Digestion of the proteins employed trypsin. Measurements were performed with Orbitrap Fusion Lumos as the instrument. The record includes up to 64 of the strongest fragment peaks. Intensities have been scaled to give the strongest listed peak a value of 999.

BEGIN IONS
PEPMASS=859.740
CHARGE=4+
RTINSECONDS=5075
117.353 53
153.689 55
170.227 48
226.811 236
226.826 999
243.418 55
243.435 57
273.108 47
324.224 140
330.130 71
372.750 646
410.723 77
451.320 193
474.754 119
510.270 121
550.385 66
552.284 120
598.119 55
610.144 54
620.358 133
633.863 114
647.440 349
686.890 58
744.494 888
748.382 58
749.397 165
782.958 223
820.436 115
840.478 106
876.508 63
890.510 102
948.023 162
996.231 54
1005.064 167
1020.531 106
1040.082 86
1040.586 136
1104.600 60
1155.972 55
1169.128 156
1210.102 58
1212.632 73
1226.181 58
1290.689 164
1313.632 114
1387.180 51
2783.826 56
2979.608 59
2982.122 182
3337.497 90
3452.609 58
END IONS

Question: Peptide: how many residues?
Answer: Residue count: 23.

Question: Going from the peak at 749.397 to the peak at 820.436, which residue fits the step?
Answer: The observed gap, 71.039, agrees with the residue mass of alanine (A), 71.037.

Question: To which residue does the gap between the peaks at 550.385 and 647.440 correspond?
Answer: With a residue mass of 97.053, proline (P) matches the gap of 97.055.

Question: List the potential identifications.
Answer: [TMTpro]-SLDEAQAIK[TMTpro]NTDIAEELELPPVK[TMTpro] 99%

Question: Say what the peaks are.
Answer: y1 451.320 | y2 550.385 | y3 647.440 | y3^2+ 324.224 | y4 744.494 | y4^2+ 372.750 | b3 620.358 | b4 749.397 | b5 820.436 | b9^2+ 782.958 | b11^2+ 890.510 | b12^2+ 948.023 | b14^2+ 1040.082 | b15^2+ 1104.600 | b16^2+ 1169.128 | internal AEE 330.130 | b14^2+ isotope 1040.586

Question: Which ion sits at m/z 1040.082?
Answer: The peak at m/z 1040.082 belongs to b14^2+, i.e. the first 14 residues (SLDEAQAIKNTDIA), charge 2+.

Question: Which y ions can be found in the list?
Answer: y1, y2, y3 and y4.

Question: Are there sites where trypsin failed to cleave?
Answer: Number missed: 1, directly after K9.